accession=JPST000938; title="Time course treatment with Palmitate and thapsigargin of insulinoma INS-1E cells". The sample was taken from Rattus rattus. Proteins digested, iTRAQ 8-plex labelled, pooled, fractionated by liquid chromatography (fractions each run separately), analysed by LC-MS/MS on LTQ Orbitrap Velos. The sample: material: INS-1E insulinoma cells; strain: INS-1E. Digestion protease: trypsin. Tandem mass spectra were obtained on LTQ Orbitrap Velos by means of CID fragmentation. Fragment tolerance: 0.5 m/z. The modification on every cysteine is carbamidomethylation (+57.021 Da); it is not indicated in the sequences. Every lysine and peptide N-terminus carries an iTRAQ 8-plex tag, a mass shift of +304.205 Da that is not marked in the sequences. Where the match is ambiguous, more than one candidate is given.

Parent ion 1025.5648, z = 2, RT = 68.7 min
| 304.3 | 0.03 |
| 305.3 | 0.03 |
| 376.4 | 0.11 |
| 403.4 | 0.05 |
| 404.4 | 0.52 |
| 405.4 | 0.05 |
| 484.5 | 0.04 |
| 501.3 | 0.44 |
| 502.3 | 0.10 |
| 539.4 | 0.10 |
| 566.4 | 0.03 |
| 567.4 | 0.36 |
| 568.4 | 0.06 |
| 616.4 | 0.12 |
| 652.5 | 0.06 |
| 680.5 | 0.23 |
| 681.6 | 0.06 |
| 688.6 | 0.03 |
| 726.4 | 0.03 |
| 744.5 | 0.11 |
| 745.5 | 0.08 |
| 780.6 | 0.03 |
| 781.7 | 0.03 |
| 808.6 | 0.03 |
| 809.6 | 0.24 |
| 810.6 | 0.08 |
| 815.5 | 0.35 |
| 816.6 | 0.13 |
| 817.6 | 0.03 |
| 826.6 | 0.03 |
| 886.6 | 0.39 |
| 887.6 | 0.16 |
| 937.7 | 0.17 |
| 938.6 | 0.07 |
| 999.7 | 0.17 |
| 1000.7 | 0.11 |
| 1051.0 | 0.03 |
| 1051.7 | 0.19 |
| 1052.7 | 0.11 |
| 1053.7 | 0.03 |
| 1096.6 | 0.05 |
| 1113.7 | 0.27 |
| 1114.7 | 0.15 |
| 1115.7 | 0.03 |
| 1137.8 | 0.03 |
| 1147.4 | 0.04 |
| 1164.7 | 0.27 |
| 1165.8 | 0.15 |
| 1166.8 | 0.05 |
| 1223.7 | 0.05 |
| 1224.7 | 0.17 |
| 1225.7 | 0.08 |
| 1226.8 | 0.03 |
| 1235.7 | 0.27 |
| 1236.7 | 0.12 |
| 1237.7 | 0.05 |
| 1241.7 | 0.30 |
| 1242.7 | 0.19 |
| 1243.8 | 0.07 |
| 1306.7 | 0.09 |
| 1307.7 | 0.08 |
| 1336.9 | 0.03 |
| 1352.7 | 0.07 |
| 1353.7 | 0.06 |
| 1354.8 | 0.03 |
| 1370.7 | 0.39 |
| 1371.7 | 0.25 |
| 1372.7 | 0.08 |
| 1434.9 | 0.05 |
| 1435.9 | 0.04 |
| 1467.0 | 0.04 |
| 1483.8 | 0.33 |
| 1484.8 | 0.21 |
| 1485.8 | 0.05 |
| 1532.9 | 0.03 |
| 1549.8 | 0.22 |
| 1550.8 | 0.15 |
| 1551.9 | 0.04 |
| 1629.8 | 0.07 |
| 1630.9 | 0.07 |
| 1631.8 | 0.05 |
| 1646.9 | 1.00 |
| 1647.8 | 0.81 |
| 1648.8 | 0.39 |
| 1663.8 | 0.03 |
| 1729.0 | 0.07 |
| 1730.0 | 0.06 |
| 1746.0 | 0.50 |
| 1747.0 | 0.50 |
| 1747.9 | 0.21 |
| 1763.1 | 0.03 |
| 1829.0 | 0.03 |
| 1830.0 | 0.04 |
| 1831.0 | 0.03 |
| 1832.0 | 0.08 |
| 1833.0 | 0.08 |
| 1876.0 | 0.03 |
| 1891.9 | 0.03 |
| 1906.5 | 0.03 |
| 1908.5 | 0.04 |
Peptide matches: {"VYLEQNLAAQDNVLR": "high"}
PTMs: only the fixed ones | Chemical formula: C83[13C]7H148N25[15N]O28 | Monoisotopic mass: 2049.1162 Da | Mass error: -0.5 ppm | Cleavages seen: 14 of 14 | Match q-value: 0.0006 | Protein: Tyrosine-protein phosphatase non-receptor type 23 (Ptpn23, O88902) | Residues: 441-455 | Observed mass: 2049.115 Da | Order taken from the database: none
Marked peaks:
a1 376.4
b1 404.4
b1 M+1 405.4
y4 501.3
y4 M+1 502.3
a2 539.4
b2 567.4
b2 M+1 568.4
y5 616.4
a3 652.5
b3 680.5
b3 M+1 681.6
y6-H2O 726.4
y6 744.5
a4 781.7
b4 809.6
b4 M+1 810.6
y7 815.5
y7 M+1 816.6
y8 886.6
y8 M+1 887.6
b5 937.7
b5 M+1 938.6
y9 999.7
y9 M+1 1000.7
b6 1051.7
b6 M+1 1052.7
y10-NH3 1096.6
y10 1113.7
y10 M+1 1114.7
b7 1164.7
b7 M+1 1165.8
y11-H2O 1223.7
y11-NH3 1224.7
y11-NH3 M+1 1225.7
b8 1235.7
b8 M+1 1236.7
y11 1241.7
y11 M+1 1242.7
b9 1306.7
b9 M+1 1307.7
y12-H2O 1352.7
y12 1370.7
y12 M+1 1371.7
b10 1434.9
b10 M+1 1435.9
y13 1483.8
y13 M+1 1484.8
b11-NH3 1532.9
b11 1549.8
b11 M+1 1550.8
y14-NH3 1629.8
y14-NH3 M+1 1630.9
y14 1646.9
y14 M+1 1647.8
b12 1663.8
b13-NH3 1746.0
b13-NH3 M+1 1747.0
b13 1763.1
b14 1876.0